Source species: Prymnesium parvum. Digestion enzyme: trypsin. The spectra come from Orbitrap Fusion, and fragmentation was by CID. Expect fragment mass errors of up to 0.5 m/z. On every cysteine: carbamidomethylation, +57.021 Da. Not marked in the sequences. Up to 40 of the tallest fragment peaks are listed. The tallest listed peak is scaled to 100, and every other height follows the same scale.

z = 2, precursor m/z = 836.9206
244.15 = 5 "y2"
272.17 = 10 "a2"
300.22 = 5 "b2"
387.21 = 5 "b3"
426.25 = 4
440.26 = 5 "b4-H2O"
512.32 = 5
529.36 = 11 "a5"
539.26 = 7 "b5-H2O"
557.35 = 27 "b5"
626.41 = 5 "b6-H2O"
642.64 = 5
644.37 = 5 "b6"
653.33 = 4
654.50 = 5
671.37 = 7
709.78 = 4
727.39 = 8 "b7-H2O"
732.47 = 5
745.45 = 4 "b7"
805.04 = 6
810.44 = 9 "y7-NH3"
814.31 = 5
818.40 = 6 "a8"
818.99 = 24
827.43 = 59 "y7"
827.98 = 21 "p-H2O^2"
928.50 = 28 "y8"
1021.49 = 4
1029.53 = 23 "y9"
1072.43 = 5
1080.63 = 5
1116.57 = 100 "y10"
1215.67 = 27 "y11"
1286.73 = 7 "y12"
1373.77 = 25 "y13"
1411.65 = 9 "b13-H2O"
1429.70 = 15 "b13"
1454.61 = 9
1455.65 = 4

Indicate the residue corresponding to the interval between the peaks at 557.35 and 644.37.
The gap comes to 87.02. The residue that fits is serine (S), residue mass 87.03.

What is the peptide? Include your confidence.
WLSAVSTTPDEEIPK
Chance of being right: 99%

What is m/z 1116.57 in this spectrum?
Ion y10 is the peak at m/z 1116.57: the last 10 residues (STTPDEEIPK), charge 1+.

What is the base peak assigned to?
m/z 1116.57 is due to y10, that is, the last 10 residues (STTPDEEIPK), charge 1+.

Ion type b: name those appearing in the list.
b2, b3, b5, b6, b7 and b13.